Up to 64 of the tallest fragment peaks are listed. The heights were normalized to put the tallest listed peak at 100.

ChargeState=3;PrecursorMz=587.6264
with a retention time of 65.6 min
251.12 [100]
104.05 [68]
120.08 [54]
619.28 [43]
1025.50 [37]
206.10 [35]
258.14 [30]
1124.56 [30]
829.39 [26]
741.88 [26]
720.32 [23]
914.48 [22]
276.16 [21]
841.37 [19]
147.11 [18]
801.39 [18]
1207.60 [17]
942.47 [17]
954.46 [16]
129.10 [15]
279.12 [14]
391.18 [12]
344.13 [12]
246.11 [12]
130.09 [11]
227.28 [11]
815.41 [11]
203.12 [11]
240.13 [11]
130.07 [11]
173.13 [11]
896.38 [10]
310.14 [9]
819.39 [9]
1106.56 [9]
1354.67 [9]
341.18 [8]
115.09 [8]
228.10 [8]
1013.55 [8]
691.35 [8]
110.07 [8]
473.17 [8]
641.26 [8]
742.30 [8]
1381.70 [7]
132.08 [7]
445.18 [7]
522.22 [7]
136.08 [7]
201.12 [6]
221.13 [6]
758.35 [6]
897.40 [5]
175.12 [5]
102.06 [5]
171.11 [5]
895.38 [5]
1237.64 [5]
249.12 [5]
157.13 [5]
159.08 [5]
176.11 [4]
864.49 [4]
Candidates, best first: not identified
Neutral mass: 1759.857 Da

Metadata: Digest: trypsin. For these spectra the fragmentation method was HCD.